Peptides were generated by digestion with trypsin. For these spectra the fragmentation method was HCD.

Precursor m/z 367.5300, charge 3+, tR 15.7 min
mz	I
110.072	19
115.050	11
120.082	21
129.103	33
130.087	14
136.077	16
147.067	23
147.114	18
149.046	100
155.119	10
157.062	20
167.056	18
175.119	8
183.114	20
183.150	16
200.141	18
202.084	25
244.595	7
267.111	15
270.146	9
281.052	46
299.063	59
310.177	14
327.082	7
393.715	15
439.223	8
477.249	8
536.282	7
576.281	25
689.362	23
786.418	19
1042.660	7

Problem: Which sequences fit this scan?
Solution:
1. SNIPIHEYK (secure)

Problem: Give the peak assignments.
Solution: 147.114 [y1 +K], 310.177 [y2 +Y], 439.223 [y3 +E], 576.281 [y4 +H], 689.362 [y5 +I], 786.418 [y6 +P], 393.715 [y6^2], 202.084 [b2 +SN], 129.103 [y1-H2O], 130.087 [y1-NH3], 477.249 [internal-PIHE], 110.072 [Imm-H], 136.077 [Imm-Y]

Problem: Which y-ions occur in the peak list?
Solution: y1, y2, y3, y4, y5 and y6.

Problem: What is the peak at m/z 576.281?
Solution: Peak at m/z 576.281, assigned y4: the last 4 residues (HEYK), charge 1+.

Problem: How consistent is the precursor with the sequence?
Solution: The m/z calculates to 367.5293, so the error is +1.8 ppm.

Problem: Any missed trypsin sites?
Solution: There are none.